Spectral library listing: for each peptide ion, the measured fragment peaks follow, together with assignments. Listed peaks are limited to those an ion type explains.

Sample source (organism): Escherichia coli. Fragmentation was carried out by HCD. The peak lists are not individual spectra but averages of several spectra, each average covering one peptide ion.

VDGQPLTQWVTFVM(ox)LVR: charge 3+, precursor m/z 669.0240
120.0802=21 (imm(F))
159.0895=64 (imm(W))
175.1184=16 (y1)
187.1041=14 (a2)
215.1004=25 (b2)
215.1380=17 (internal LT)
400.1786=16 (b4)
470.3058=18 (y4-CH4SO)
569.3679=27 (y5-CH4SO)
633.3696=36 (y5)
716.4451=32 (y6-CH4SO)
780.4424=28 (y6)
817.4838=77 (y7-CH4SO)
839.4197=26 (b8)
881.4819=100 (y7)
916.5560=21 (y8-CH4SO)
980.5521=31 (y8)
1025.4900=21 (b9)
1166.6437=18 (y9)
Certainty: confident

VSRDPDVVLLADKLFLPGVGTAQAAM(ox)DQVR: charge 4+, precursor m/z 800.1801
101.0713=18 (imm(Q))
120.0809=43 (imm(F))
155.0814=25 (internal PG)
159.0765=12 (internal GT)
175.1192=41 (y1)
185.1287=26 (internal LA)
199.1804=56 (internal LL-CO)
211.1445=15 (internal LP)
227.1759=63 (internal LL)
274.1873=15 (y2)
311.1713=19 (internal PGVG)
402.2475=18 (y3)
434.7277=14 (b8^2)
458.7181=19 (y8-H2O^2)
517.2737=21 (y4)
664.3066=36 (y5)
670.3125=24 (b6)
671.3440=30 (y6-CH4SO)
735.3449=83 (y6)
742.3820=29 (y7-CH4SO)
761.4317=19 (b14^2)
769.3818=34 (b7)
806.3837=100 (y7)
834.9685=41 (b15^2)
868.4510=58 (b8)
870.4454=29 (y8-CH4SO)
891.5132=68 (b16^2)
934.4413=69 (y8)
968.5463=40 (b18^2)
981.5358=43 (b9)
1005.4771=26 (y9)
1018.0767=22 (b19^2)
1094.6174=50 (b10)
1163.5422=21 (y11)
1165.6470=22 (b11)
Certainty: confident